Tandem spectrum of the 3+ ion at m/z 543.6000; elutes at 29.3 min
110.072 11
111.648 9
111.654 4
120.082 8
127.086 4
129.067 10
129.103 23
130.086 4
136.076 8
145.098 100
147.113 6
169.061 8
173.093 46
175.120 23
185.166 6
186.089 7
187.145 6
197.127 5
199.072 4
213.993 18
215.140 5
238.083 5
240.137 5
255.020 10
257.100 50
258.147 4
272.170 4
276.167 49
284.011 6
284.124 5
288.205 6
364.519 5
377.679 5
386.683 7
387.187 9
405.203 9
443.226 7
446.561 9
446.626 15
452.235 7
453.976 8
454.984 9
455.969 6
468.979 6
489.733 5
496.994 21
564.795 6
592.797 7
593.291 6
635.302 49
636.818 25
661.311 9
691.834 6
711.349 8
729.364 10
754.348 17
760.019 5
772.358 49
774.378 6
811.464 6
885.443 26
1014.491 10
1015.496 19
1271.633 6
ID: TAGQSGLELHTEETR
Match probability: 0.99
Mods: none; Monoisotopic mass: 1627.7802 Da; Precursor mass error: -1.2 ppm; Matched intensity: 53%; Protein match: Zinc finger and SCAN domain-containing protein 20 (ZSCAN20, P17040); Location: 135-149; Species: Homo sapiens; Measured neutral mass: 1627.778 Da; Stretches of unproven order: T1-A2, G3-Q4, G6-L7, T11-E13
What each peak is:
110.07,Imm-H
129.07,int. AG
145.10,a2
173.09,b2
175.12,y1
186.09,int. GQ
240.14,int. SGL-H2O
258.15,int. SGL
276.17,y2
377.68,y6-H2O++
386.68,y6++
387.19,int. SGLE
443.23,y7++
592.80,y10++
635.30,y5
691.83,y12-NH3++
754.35,y6-H2O
772.36,y6
885.44,y7
1014.49,y8
1271.63,y11

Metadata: The specimen is from Homo sapiens. Enzyme: trypsin. The spectra were recorded with HCD fragmentation.